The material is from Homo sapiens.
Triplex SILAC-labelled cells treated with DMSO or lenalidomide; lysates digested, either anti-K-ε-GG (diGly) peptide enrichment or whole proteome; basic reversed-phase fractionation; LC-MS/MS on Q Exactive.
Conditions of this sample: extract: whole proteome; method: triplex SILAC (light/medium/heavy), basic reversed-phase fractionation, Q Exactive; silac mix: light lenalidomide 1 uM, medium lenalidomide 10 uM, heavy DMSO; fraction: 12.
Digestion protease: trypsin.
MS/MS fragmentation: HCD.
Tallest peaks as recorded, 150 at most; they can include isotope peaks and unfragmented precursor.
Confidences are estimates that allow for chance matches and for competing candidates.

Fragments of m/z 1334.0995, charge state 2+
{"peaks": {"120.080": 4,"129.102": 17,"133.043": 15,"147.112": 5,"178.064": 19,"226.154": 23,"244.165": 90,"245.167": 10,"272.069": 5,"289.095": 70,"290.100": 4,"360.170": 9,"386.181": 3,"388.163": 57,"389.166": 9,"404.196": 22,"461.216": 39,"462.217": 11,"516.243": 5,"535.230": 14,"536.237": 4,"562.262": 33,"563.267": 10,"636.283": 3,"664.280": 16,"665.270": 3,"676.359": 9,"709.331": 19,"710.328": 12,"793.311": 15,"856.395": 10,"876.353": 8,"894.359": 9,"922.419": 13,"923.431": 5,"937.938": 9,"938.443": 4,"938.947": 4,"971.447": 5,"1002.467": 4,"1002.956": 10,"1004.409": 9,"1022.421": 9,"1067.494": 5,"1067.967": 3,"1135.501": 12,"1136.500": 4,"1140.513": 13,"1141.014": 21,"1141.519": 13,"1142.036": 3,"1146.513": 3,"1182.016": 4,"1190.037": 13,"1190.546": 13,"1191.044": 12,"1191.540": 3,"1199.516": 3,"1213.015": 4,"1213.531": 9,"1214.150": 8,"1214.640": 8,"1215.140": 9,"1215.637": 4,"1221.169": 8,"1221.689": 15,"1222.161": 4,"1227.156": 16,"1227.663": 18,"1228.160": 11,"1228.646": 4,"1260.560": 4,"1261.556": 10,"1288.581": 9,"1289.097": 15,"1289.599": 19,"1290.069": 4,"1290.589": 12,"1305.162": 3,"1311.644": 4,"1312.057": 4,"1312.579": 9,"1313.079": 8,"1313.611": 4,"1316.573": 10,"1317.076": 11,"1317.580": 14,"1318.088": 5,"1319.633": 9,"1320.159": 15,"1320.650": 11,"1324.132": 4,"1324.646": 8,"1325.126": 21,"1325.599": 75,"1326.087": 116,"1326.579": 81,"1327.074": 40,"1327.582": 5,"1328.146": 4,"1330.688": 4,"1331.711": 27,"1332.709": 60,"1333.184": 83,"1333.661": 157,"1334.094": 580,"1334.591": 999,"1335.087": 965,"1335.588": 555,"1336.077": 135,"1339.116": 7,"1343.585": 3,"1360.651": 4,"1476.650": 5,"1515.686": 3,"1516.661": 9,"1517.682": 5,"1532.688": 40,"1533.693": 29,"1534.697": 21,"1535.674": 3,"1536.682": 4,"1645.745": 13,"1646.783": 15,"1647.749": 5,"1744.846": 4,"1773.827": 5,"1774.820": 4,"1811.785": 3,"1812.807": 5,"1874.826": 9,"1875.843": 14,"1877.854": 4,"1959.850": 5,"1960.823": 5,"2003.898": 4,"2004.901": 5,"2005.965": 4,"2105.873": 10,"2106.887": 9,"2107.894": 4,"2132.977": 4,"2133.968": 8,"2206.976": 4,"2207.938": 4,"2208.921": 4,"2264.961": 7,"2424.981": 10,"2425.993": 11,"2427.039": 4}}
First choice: C(cam)QVFEETQIGGERYNFFTGC(cam)PK
P(correct): 0.99
Chemical formula: C117H171N31O37S2
Calculated monoisotopic mass: 2666.1894 Da
Precursor error: -1.8 ppm
Matched intensity: 75%
Protein: T-complex protein 1 subunit eta (CCT7, Q99832)
Location: 345-366
Species: Homo sapiens
Observed mass: 2666.184 Da
Residues whose order the peaks leave open: C1-Q2, G10-N15
Explained peaks: 120.080 is immonium F, 129.102 is y1-H2O, 133.043 is a1, 147.112 is y1, 226.154 is y2-H2O, 244.165 is y2, 245.167 is y2 isotope, 272.069 is b2-NH3, 289.095 is b2, 290.100 is b2 isotope, 360.170 is a3, 386.181 is y3-H2O, 388.163 is b3, 389.166 is b3 isotope, 404.196 is y3, 461.216 is y4, 462.217 is y4 isotope, 535.230 is b4, 536.237 is b4 isotope, 562.262 is y5, 563.267 is y5 isotope, 664.280 is b5, 709.331 is y6, 710.328 is y6 isotope, 793.311 is b6, 856.395 is y7, 876.353 is b7-H2O, 894.359 is b7, 937.938 is y16++, 938.443 is y16++ isotope, 938.947 is y16++ 2nd isotope, 1002.467 is y17++, 1004.409 is b8-H2O, 1022.421 is b8, 1135.501 is b9, 1136.500 is b9 isotope, 1140.513 is y19++, 1141.014 is y19++ isotope, 1141.519 is y19++ 2nd isotope, 1190.037 is y20++, 1190.546 is y20++ isotope, 1191.044 is y20++ 2nd isotope, 1191.540 is y20++ 3rd isotope, 1325.599 is precursor-NH3++, 1334.094 is precursor++, 1334.591 is precursor++ isotope, 1335.087 is precursor++ 2nd isotope, 1335.588 is precursor++ 3rd isotope, 1516.661 is b13-H2O, 1532.688 is y13, 1533.693 is y13 isotope, 1534.697 is y13 2nd isotope, 1773.827 is y15, 1774.820 is y15 isotope, 1811.785 is b15, 2003.898 is y17, 2004.901 is y17 isotope, 2132.977 is y18, 2133.968 is y18 isotope, 2206.976 is b18